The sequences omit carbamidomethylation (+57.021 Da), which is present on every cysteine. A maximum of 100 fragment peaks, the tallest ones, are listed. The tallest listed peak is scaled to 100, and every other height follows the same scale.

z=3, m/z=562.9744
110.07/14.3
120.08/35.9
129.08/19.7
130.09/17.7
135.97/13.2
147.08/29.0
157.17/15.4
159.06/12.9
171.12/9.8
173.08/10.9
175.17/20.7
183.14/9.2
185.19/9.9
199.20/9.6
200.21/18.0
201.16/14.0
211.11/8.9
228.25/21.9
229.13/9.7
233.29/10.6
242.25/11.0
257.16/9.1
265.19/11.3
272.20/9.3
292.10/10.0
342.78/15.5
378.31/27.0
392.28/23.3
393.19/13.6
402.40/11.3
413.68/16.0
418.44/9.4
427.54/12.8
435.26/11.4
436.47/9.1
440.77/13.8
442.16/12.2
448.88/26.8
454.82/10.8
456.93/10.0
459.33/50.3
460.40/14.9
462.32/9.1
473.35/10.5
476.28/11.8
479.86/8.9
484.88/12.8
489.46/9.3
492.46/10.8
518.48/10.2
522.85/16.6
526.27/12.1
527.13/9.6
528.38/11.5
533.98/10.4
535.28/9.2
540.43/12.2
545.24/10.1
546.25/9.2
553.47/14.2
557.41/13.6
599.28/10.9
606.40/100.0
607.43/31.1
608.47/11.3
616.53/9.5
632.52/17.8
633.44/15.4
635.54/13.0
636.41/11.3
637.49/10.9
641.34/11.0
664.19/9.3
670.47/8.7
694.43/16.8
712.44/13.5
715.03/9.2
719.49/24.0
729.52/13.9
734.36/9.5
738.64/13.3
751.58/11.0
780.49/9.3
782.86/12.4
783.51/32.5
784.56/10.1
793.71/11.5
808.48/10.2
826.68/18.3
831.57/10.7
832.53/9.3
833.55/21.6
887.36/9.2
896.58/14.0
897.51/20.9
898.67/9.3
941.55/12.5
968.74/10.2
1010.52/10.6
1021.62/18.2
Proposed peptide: HKFDLAAANIFGGAVR (99%)
Modified residues: none; Formula: C77H119N23O20; Error: +0.7 ppm; Cleavages seen: 10 of 15; Source protein: B-box zinc finger domain-containing protein (TGME49_242320, A0A125YZK2); Protein's organism: Toxoplasma gondii; Observed mass: 1685.901 Da
Fragment assignments:
- 120.08: imm. F
- 157.17: y1-H2O
- 175.17: y1
- 392.28: b7 2+
- 402.40: y4
- 459.33: y5
- 460.40: y5 isotope
- 484.88: b9 2+
- 528.38: b4
- 606.40: y6
- 607.43: y6 isotope
- 641.34: b5
- 694.43: b6-H2O
- 712.44: b6
- 719.49: y7
- 783.51: b7
- 784.56: b7 isotope
- 833.55: y8

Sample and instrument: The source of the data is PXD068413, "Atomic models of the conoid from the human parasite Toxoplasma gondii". This sample is of Toxoplasma gondii origin. Proteolytic enzyme: trypsin. Instrument of acquisition: Orbitrap Eclipse. Expect fragment mass errors of up to 0.5 m/z.